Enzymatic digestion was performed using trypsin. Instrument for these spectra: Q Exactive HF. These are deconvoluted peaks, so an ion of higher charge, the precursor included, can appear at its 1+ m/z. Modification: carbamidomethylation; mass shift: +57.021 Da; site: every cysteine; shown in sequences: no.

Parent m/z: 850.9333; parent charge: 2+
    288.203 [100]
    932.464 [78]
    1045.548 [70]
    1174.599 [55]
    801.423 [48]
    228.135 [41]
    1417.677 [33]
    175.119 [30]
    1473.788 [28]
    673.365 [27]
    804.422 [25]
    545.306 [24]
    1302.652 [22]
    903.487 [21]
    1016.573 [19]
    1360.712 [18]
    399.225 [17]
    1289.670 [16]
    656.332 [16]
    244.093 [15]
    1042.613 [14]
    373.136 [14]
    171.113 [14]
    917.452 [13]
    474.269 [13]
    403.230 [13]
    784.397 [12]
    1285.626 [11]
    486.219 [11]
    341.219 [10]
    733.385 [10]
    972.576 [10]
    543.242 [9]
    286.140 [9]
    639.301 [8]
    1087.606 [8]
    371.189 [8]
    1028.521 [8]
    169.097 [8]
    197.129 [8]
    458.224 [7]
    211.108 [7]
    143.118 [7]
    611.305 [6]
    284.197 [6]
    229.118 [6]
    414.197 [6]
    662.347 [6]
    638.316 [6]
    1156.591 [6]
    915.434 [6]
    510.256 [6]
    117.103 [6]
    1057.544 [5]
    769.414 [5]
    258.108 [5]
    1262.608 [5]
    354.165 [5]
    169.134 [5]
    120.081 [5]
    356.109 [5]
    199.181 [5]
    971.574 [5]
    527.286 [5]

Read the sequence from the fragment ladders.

For precursor m/z 850.9333 and charge 2+: neutral mass 1699.852 Da.

y series, read from the C-terminus, starting from water plus a proton (19.018):
y1 175.119: +156.101 = R
y2 288.203: +113.084 = L/I
y3 403.230: +115.027 = D
y4 474.269: +71.039 = A
y5 545.306: +71.037 = A
y6 673.365: +128.059 = Q
y7 801.423: +128.058 = Q
y8 932.464: +131.041 = M
y9 1045.548: +113.084 = L/I
y10 1174.599: +129.051 = E
y11 1302.652: +128.053 = Q
y12 1417.677: +115.025 = D
Going from the last y ion to the whole peptide (MH+): 283.18 = a stretch that the mass alone does not identify

b ions, from the N-terminus, starting at a proton (1.007):
b2 171.113: +170.106 = a gap that could be A + V, or G + L/I
b3 284.197: +113.084 = L/I
b4 399.225: +115.028 = D
b5 527.286: +128.061 = Q
b6 656.332: +129.046 = E
b7 769.414: +113.082 = L/I
b9 1028.521: +259.107 = a gap that could be C(+57.02) + V, or M + Q

From these steps alone: {170.106}LDQELMQQAADLR. Any L could be I.

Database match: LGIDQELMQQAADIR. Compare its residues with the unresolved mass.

170.106 = LG (calculated 170.106)
Total: 1699.856 Da calculated, 1699.852 Da from the precursor.

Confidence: 99%
Assignments: 175.12 (y1) | 288.20 (y2) | 403.23 (y3) | 474.27 (y4) | 545.31 (y5) | 673.37 (y6) | 801.42 (y7) | 932.46 (y8) | 1045.55 (y9) | 1174.60 (y10) | 1302.65 (y11) | 1417.68 (y12) | 171.11 (b2) | 284.20 (b3) | 399.23 (b4) | 527.29 (b5) | 656.33 (b6) | 769.41 (b7) | 1028.52 (b9) | 784.40 (y7-NH3) | 915.43 (y8-NH3) | 458.22 (y8-NH3(2+)) | 1156.59 (y10-H2O) | 1285.63 (y11-NH3) | 510.26 (b5-NH3) | 638.32 (b6-H2O) | 639.30 (b6-NH3) | 143.12 (a2) | 229.12 (internal ID) | 244.09 (internal DQ) | 258.11 (internal QE) | 286.14 (internal GID) | 373.14 (internal DQE) | 414.20 (internal GIDQ) | 486.22 (internal IDQE)